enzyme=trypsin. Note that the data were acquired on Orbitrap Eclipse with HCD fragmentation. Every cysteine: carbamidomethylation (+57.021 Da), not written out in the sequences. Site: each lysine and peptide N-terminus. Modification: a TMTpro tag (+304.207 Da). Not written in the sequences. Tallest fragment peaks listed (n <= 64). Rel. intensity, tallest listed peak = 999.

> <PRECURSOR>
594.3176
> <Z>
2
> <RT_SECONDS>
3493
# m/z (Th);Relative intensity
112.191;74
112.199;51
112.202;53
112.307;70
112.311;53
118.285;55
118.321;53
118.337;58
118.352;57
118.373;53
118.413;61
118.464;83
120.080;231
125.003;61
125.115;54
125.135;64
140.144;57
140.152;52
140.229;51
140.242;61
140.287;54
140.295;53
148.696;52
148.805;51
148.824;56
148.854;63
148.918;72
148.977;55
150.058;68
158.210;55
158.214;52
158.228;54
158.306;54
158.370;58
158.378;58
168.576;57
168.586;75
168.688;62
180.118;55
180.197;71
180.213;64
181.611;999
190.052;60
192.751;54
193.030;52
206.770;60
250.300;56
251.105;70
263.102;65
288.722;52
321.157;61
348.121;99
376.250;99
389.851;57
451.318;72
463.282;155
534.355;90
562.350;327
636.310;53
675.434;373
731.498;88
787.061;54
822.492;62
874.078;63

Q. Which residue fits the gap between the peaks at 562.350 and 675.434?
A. The match is leucine or isoleucine (L/I): gap 113.084, residue mass 113.084.

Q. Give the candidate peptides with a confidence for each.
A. ASVLFDTM
Assignment confidence: very high, 99%

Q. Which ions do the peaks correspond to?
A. 120.08 = immonium F | 150.06 = y1 | 251.11 = y2 | 348.12 = y3-H2O | 376.25 = b1 | 463.28 = b2 | 534.36 = a3 | 562.35 = b3 | 675.43 = b4

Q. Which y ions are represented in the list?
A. y1 and y2.

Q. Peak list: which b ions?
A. b1, b2, b3 and b4.

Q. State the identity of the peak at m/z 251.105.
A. m/z 251.105: y2, the last 2 residues (TM), charge 1+.

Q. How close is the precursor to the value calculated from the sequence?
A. The calculated m/z equals 594.3187; accordingly, the error equals -1.9 ppm.